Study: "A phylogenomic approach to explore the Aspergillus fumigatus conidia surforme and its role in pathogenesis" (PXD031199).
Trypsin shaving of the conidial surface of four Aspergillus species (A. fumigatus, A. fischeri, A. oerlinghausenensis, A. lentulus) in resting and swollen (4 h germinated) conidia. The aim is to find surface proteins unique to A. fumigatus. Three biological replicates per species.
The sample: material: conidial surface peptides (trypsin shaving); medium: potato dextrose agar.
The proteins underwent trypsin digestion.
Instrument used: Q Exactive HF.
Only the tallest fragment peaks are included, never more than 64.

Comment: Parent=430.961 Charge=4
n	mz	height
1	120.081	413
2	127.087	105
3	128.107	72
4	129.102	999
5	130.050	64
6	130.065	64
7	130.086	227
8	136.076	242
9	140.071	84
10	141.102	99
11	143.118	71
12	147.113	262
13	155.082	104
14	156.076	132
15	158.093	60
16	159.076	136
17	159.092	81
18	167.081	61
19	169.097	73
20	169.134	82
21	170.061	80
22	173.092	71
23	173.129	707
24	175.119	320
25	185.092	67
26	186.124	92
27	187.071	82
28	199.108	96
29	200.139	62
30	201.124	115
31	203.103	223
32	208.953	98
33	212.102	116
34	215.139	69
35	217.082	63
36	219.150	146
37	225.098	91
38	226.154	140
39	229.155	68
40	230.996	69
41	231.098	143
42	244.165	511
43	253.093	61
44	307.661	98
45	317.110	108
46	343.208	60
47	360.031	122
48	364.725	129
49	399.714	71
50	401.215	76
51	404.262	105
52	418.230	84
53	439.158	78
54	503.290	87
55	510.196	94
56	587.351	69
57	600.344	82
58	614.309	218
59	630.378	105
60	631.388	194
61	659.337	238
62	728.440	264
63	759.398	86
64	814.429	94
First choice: AGDHEPEDAAPNITRK
Chance of being right: 0.90
Protein match: Pre-mRNA-splicing factor cwf18 (CNMCM8927_003985, A0AAN5YFC0)
Residues: 40-55
Observed mass: 1719.815 Da
Stretches of unproven order: A1-E5, P6-A10, N12-I13, T14-R15
Fragment matches: 129.102 y_1-H2O+; 130.086 y_1-NH3+; 147.113 y_1+; 364.725 y_6++; 404.262 y_3+; 510.196 b_5+; 631.388 y_5+; 728.440 y_6+